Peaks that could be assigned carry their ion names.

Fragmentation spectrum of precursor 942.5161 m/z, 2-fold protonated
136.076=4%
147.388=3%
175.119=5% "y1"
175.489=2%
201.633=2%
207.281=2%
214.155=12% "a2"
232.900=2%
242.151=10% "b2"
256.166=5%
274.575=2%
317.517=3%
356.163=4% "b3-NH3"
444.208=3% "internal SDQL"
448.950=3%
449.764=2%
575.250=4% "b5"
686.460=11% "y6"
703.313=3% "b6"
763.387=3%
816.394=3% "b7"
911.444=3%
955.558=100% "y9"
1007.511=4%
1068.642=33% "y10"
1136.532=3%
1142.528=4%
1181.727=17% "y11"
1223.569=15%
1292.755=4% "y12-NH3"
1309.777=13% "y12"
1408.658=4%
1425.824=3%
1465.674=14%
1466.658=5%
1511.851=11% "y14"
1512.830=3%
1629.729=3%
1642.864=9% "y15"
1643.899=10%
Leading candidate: QIMSDQLLPGDVVSLIR
ID confidence: 0.98
PTMs: none | Molecular formula: C82H142N22O26S | Calculated mass: 1883.0186 Da | Precursor mass error: -0.5 ppm | Neutral mass: 1883.018 Da

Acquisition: The study's record names Spodoptera frugiperda and Trichoplusia ni. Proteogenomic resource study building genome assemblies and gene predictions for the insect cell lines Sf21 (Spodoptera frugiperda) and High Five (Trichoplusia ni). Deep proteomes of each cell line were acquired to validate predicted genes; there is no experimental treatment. The sample: strain: High Five; material: cells; extract: tryptic peptides, high pH reversed-phase prefractionated; method: MaxQuant Andromeda peak list, HCD FTMS. The protease here was trypsin. Fragments with a clear isotope pattern were recalculated as singly charged ions.